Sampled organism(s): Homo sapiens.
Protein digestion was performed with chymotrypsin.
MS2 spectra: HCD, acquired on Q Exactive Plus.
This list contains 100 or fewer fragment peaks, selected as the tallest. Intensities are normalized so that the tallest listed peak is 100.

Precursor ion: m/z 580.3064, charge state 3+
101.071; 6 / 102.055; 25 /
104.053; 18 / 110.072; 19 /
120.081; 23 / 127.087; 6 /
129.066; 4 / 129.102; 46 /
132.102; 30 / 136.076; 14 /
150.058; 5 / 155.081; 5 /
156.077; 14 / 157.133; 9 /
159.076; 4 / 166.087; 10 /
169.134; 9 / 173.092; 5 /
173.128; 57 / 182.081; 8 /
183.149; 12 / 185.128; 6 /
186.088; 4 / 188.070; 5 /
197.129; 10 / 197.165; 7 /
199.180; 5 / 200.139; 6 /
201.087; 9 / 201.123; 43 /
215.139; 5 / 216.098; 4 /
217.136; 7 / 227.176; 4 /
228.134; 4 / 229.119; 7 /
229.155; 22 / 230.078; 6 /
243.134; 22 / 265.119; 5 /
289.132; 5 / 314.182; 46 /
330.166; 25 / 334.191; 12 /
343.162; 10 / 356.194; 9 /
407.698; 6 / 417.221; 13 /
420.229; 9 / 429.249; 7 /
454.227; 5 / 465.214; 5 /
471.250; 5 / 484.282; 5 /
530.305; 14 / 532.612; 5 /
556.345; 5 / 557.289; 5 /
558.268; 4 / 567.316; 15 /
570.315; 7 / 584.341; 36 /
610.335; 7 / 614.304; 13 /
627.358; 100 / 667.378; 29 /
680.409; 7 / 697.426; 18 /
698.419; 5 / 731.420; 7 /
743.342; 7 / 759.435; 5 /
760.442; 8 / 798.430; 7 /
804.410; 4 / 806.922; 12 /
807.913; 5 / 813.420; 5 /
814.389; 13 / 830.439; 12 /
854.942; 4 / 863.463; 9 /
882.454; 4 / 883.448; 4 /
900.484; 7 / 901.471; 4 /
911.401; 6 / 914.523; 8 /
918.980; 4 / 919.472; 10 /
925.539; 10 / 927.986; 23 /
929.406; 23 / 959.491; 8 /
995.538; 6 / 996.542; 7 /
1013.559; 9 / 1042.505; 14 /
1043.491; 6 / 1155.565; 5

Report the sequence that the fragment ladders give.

The 3+ precursor ion, m/z 580.3064, has neutral mass 1737.897 Da.

With water plus a proton (19.018) as the starting point, the y ladder from the C-terminus reads:
y1 132.102: +113.084 = L/I
y3 420.229: +288.127 = a gap (could be C(+57.02) + K, in either order)
y4 557.289: +137.060 = H
y5 614.304: +57.015 = G
y6 743.342: +129.038 = E
y7 814.389: +71.047 = A
y8 929.406: +115.017 = D
y9 1042.505: +113.099 = L/I
Interval from the last y ion to the full peptide (MH+): 696.40 = residues not identified by this step

b ladder, starting at 1.007 for a proton, read from the N-terminus:
b ion 471.250: +470.243 = residues not identified by this step
b ion 584.341: +113.091 = L/I
b ion 697.426: +113.085 = L/I
b ion 925.539: +228.113 = a gap (could be D + L/I, or E + V, or M + P, in either order)

From these steps alone: [470.243]LLLDAEGH[288.127]L. Each L may be isoleucine.

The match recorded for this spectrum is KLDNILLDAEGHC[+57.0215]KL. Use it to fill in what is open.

- KLDN: calculated 470.249, observed 470.243
- C[+57.0215]K: calculated 288.126, observed 288.127
Its calculated mass is 1737.908 Da, and the precursor gives 1737.897.

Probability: 0.90
Matched peaks:
imm(E): 102.06
imm(H): 110.07
y1: 132.10
internal-LDN: 343.16
y7++: 407.70
y3: 420.23
b4-NH3: 454.23
y8++: 465.21
b4: 471.25
a5: 556.35
y4: 557.29
b5-NH3: 567.32
b5: 584.34
y5: 614.30
b6-NH3: 680.41
b6: 697.43
y6: 743.34
b14++: 804.41
y7: 814.39
y8-H2O: 911.40
b8: 925.54
y8: 929.41
y9: 1042.51
y10: 1155.57